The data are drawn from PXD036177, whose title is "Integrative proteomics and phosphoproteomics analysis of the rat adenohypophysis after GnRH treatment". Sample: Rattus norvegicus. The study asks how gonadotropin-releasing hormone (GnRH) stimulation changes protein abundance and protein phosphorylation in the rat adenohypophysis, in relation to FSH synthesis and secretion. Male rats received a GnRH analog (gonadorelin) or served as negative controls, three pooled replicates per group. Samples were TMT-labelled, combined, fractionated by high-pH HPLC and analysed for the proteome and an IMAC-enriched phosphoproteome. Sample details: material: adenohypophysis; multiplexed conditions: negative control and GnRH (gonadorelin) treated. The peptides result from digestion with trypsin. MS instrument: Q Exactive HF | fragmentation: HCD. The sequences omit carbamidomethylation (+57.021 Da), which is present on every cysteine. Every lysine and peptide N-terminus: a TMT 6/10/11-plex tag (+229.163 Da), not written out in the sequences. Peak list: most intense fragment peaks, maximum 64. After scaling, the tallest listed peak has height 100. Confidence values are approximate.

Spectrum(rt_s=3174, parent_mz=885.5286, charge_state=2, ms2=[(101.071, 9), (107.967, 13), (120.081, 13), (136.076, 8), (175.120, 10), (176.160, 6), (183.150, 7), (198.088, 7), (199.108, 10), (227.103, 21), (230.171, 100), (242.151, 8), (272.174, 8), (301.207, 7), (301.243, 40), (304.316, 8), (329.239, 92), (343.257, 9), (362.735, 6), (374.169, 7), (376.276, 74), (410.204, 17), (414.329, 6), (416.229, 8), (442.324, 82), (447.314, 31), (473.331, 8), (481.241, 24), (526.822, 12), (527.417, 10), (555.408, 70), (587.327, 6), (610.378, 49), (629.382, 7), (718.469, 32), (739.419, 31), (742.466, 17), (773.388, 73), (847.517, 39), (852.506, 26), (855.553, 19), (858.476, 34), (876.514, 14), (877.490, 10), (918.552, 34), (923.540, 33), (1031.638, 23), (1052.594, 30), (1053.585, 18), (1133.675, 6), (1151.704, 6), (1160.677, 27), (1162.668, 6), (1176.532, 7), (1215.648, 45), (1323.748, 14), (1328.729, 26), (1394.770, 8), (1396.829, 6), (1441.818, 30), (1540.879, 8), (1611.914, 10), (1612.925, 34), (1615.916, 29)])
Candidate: VLLYEALEYAK
ID confidence: 99%
Chemical formula: C79[13C]8H138N14[15N]2O22
Error: +2.6 ppm
Intensity explained: 65%
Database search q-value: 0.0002
Source protein: Regulator of microtubule dynamics protein 1 (Rmdn1, Q4G069)
Species: Rattus norvegicus
Neutral mass: 1769.043 Da
Annotation:
  136.076 Imm-Y
  230.171 whole tag
  301.243 a1
  329.239 b1
  376.276 y1
  414.329 a2
  442.324 b2
  447.314 y2
  527.417 a3
  555.408 b3
  610.378 y3
  718.469 b4
  739.419 y4
  847.517 b5
  852.506 y5
  876.514 precursor-H2O(2+)
  918.552 b6
  923.540 y6
  1031.638 b7
  1052.594 y7
  1160.677 b8
  1215.648 y8
  1323.748 b9
  1328.729 y9
  1394.770 b10
  1441.818 y10